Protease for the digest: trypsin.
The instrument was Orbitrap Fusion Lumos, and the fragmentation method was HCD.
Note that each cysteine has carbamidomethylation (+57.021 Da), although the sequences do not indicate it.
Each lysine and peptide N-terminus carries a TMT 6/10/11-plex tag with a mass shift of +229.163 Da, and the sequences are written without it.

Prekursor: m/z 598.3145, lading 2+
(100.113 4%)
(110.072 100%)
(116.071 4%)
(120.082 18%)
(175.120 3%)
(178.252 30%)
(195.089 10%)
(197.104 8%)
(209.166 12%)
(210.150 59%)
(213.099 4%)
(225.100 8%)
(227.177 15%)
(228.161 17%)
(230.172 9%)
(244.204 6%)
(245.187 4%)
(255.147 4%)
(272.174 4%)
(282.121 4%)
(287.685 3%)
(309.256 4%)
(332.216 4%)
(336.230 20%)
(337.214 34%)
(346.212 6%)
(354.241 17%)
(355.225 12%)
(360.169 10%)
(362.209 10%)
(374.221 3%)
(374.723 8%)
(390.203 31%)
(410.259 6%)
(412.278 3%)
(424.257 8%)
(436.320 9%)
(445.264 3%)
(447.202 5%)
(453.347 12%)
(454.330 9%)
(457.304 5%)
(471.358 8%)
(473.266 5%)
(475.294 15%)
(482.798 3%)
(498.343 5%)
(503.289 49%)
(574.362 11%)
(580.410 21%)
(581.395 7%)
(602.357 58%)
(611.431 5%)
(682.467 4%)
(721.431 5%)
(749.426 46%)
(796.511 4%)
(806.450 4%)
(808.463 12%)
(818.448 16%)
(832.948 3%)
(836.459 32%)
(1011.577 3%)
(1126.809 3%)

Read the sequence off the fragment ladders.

The 2+ precursor at m/z 598.3145 corresponds to a neutral mass of 1194.614 Da.

b series, reading in from the N-terminus, initial value a proton (1.007):
b1 390.203: +389.196 = C(+57.02) with the terminal +229.16
b2 503.289: +113.086 = L/I
b3 602.357: +99.068 = V
b4 749.426: +147.069 = F
b5 836.459: +87.033 = S
How far from the last b ion to MH+ minus water? 341.15 = a gap that this step does not resolve

Putting the steps together: CLVFS[gap 341.15]. This is not a full sequence. L is written for L/I.

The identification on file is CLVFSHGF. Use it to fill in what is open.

341.15 = HGF (calculated 341.149)
Peptide mass: 1194.606 Da (calculated).

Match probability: 95%
Fragment annotation: 110.072 = immonium H; 602.357 = b3; 503.289 = b2; 749.426 = b4; 836.459 = b5; 390.203 = b1; 120.082 = immonium F; 818.448 = b5-H2O; 475.294 = a2; 808.463 = a5; 574.362 = a3; 360.169 = y3; 362.209 = a1; 195.089 = int. HG; 230.172 = whole tag; 225.100 = int. SH; 197.104 = int. SH-CO; 447.202 = y4; 721.431 = a4; 282.121 = int. SHG